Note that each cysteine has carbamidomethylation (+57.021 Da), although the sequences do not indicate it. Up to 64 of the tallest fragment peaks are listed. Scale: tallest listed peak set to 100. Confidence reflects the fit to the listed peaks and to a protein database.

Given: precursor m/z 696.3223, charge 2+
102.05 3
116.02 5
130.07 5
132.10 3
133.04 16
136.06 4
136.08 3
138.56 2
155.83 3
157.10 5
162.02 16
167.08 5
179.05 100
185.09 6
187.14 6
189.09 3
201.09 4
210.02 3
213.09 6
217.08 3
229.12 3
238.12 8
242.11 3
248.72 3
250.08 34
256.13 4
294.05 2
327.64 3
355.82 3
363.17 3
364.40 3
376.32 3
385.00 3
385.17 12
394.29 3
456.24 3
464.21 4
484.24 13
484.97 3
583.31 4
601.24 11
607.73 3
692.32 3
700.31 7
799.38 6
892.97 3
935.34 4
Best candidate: TDPSAEVVETLAC, 99%
Mods: only the fixed ones | Formula: C57H94N14O24S | Share of listed intensity explained: 74% | Bond coverage: 8 of 12 | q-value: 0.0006 | Protein match: Proteasome subunit alpha type (bma-pas-6, A0A0K0J8C5) | Precursor neutral mass: 1390.630 Da | Residues the ladder does not order: T1-D2, P3-E6
Peak labels: 102.05 is immonium E, 133.04 is immonium C(cam), 157.10 is int PS-CO, 167.08 is int PS-H2O, 179.05 is y1, 185.09 is int PS, 189.09 is a2, 201.09 is int AE, 213.09 is int DP, 217.08 is b2, 229.12 is int EV, 238.12 is int PSA-H2O, 250.08 is y2, 256.13 is int PSA, 363.17 is y3, 385.17 is int PSAE, 464.21 is y4, 484.24 is int PSAEV, 583.31 is int PSAEVV, 601.24 is b6, 692.32 is y6, 700.31 is b7, 799.38 is b8

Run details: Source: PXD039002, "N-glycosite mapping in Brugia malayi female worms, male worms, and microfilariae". The sample was prepared from Brugia malayi. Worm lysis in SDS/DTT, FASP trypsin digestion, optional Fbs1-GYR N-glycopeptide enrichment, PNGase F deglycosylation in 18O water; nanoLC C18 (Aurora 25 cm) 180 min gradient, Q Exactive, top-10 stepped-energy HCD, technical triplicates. The sample: material: whole worms; time: adult female; treatment: PNGase F deglycosylation in 18O water; extract: total tryptic peptides (no enrichment). Digested with trypsin. Spectra were recorded on Q Exactive using HCD fragmentation.